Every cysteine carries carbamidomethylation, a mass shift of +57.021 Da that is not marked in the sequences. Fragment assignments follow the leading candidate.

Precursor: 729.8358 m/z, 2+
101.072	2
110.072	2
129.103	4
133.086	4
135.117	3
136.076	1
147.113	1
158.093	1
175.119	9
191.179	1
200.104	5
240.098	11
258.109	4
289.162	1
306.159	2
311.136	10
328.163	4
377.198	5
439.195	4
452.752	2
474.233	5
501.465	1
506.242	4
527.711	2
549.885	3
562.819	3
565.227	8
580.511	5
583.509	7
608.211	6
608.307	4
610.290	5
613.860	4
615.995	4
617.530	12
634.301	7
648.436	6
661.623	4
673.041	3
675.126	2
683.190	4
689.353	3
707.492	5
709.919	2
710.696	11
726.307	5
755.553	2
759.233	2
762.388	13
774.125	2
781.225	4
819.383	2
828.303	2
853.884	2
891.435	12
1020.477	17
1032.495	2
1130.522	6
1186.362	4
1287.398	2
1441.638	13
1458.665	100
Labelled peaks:
175.12  y1
306.16  y2
377.20  y3
506.24  y4
634.30  y5
762.39  y6
891.44  y7
1020.48  y8
610.29  y10++
240.10  b2
311.14  b3
439.20  b4
158.09  y1-NH3
1130.52  y9-H2O
1458.67  precursor
328.16  internal QAQ
101.07  Q immonium
Putative peptide: [-17.0265]-QQAQEEKQEAMR, 99%
Modifications: cyclisation to pyroglutamate on the N-terminus
Formula: C58H95N19O23S
Theoretical neutral mass: 1457.6569 Da
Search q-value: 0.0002
Protein: Programmed cell death protein 5 (Tb11.01.0780, Q384C4)
Species: Trypanosoma brucei

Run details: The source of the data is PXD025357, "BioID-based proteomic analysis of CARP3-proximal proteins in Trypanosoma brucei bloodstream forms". The sample comes from Trypanosoma brucei. Conditions of this sample: material: cells; time: bloodstream form. Proteolysis was carried out with trypsin. Instrument used: Q Exactive. The software merged each recognised isotope cluster into one peak at charge 1.